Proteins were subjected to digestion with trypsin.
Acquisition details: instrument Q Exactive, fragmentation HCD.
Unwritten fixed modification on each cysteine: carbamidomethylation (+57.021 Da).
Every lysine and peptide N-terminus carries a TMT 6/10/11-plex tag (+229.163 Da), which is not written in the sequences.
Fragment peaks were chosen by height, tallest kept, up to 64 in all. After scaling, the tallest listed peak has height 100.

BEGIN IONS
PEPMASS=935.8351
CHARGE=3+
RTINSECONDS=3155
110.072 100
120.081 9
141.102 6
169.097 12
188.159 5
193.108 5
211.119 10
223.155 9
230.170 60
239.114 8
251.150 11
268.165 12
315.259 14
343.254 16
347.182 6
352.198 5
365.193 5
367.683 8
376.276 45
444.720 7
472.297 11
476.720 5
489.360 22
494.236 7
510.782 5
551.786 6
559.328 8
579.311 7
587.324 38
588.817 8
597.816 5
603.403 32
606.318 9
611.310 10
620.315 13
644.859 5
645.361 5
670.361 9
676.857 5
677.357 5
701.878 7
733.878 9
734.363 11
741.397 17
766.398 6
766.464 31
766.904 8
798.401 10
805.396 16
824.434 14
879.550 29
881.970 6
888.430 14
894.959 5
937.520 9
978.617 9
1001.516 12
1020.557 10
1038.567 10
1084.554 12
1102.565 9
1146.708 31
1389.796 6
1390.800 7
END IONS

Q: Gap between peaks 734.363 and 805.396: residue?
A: With a residue mass of 71.037, alanine (A) matches the gap of 71.033.

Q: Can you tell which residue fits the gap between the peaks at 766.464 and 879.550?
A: The residue matching the gap of 113.086 is leucine or isoleucine (L/I), residue mass 113.084.

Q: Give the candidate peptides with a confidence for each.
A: IEDM[Oxidation]AM[Oxidation]LTHLNEPAVLYNLK (confident, 99%)

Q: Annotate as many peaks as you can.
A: {"376.276": "y(1)", "489.360": "y(2)", "603.403": "y(3)", "766.464": "y(4)", "879.550": "y(5)", "978.617": "y(6)", "1146.708": "y(8)", "1389.796": "y(10)", "343.254": "b(1)", "472.297": "b(2)", "587.324": "b(3)", "734.363": "b(4)", "805.396": "b(5)", "670.361": "b(4)-CH4SO", "741.397": "b(5)-CH4SO", "888.430": "b(6)-CH4SO", "1001.516": "b(7)-CH4SO", "1102.565": "b(8)-CH4SO", "315.259": "a(1)", "559.328": "a(3)", "141.102": "int PA-CO", "169.097": "int PA", "211.119": "int TH-CO", "223.155": "int HL-CO", "239.114": "int TH", "251.150": "int HL", "268.165": "int PAV", "352.198": "int LTH", "365.193": "int HLN", "494.236": "int HLNE", "110.072": "imm(H)", "230.170": "whole tag", "1390.800": "y(10) iso1"}

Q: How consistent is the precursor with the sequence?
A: Since the calculated m/z is 935.8359, the error works out to -0.8 ppm.

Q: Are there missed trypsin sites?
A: Zero missed sites.

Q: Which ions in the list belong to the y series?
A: y1, y2, y3, y4, y5, y6, y8 and y10.

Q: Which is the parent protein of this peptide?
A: Myosin-3 (Myh3, P13541), residues 88 to 107.